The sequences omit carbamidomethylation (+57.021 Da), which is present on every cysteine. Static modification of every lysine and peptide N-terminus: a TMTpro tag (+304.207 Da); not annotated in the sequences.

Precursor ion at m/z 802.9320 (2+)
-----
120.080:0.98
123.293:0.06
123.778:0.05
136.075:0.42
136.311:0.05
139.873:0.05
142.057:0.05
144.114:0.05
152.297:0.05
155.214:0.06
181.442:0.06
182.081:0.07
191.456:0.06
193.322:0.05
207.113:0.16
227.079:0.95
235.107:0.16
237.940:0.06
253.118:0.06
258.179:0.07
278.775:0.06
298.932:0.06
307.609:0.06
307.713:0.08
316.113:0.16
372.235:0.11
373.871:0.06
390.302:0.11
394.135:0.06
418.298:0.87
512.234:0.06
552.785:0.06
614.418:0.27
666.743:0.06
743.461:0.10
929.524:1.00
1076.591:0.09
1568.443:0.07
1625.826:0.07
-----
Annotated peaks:
  182.081 y1
  253.118 y2
  418.298 b1
  614.418 b3
  743.461 b4
  929.524 b6
  1076.591 b7
  235.107 y2-H2O
  390.302 a1
  316.113 int(EAD)
  512.234 int(PVEAD)
  120.080 F immonium
  136.075 Y immonium
Possible sequences:
1. IPVEADFLYAY, probability 99%
Modified residues: only the fixed ones | Elemental formula: C72[13C]7H114N12[15N]2O21 | Calculated monoisotopic mass: 1603.8459 Da | Mass error: +2.2 ppm | Intensity explained: 63% | Cleavages seen: 7 of 10 | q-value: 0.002 | Source protein: Caspase-3 (Casp3, P55213) | Precursor neutral mass: 1603.849 Da | Order not shown by the fragments: P2-V3, A5-D6, L8-Y9

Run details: Sample species: Rattus norvegicus. The sample: material: primary neurons. Enzyme: trypsin. For these measurements the instrument was Orbitrap Exploris 480. Multiply charged fragments may be listed at their singly charged m/z, since the data were charge-deconvoluted.